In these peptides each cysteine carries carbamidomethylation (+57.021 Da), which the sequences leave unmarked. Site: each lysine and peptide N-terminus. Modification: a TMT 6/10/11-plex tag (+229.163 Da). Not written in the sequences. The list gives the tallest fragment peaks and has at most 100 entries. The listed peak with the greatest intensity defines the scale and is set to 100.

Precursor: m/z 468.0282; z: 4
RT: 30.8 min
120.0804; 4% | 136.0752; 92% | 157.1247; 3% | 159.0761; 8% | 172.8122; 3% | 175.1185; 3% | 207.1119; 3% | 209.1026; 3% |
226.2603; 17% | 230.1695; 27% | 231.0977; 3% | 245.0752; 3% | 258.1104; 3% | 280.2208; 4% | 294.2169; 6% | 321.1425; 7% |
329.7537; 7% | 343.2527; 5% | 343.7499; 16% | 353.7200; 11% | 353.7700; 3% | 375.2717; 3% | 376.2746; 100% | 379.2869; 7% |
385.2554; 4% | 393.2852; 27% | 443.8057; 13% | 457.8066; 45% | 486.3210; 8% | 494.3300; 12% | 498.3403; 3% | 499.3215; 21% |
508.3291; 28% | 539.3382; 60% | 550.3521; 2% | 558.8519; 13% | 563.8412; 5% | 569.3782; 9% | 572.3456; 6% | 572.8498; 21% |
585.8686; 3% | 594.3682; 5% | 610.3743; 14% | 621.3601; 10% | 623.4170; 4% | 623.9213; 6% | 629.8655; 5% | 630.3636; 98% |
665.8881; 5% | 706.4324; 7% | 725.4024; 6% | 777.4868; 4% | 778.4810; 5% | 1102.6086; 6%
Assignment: KVVETEDAYK - 0.99
Precursor mass error: -1.4 ppm; Bond coverage: 9 of 9; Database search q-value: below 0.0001; Protein's organism: Homo sapiens; Measured neutral mass: 1868.084 Da; Order taken from the database: none
Marked peaks:
376.2746	y1
630.3636	b7^2
136.0752	immonium Y
539.3382	y2
457.8066	b4^2
508.3291	b5^2
230.1695	cleaved tag
393.2852	b3^2
572.8498	b6^2
499.3215	b5-H2O^2
343.7499	b2^2
610.3743	y3
621.3601	b7-H2O^2
294.2169	b1^2
725.4024	y4
665.8881	b8^2
563.8412	b6-H2O^2
231.0977	internal ET
245.0752	internal ED

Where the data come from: Sample source (organism): Homo sapiens. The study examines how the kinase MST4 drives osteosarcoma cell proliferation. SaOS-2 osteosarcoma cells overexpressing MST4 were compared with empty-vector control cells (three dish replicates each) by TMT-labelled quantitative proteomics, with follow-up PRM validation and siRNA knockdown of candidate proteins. Sample details: strain: SaOS-2; material: osteosarcoma cells; tmt mix: MST4 overexpression and empty vector control, three replicates each. The proteins had been digested by trypsin. Mass spectrometer: Orbitrap Fusion. Fragmentation method: HCD.